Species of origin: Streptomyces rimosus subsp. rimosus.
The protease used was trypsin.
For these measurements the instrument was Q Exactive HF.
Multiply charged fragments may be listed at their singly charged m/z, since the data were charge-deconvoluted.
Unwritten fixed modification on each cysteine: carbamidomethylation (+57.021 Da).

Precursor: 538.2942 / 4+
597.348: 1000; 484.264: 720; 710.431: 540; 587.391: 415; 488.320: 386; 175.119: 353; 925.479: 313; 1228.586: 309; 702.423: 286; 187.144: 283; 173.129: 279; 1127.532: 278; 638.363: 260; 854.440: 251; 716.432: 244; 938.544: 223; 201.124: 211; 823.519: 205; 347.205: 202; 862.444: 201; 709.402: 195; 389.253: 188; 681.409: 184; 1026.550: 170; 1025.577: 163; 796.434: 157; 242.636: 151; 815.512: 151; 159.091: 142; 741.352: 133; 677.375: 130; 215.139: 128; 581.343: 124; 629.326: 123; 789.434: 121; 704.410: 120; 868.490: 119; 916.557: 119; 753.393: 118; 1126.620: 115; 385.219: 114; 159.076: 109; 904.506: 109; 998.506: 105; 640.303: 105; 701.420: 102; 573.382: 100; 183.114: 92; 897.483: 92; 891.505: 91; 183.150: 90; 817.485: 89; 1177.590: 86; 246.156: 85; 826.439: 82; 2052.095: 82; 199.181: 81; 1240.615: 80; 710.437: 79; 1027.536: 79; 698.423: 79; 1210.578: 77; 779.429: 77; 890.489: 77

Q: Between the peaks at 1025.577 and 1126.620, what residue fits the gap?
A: A residue mass of 101.048, that of threonine (T), matches the observed gap of 101.043.

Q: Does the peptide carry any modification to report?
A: None to report.

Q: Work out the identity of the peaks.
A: y1 = 175.119, y2 = 246.156, y3 = 347.205, y4 = 484.264, y4^2 = 242.636, y5 = 597.348, y6 = 710.431, y7 = 823.519, y8 = 938.544, y9 = 1025.577, y10 = 1126.620, b2 = 201.124, b2-H2O = 183.114, a2 = 173.129

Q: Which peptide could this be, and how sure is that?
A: VTEERPGALATSDLLLHTAR
Match confidence: very high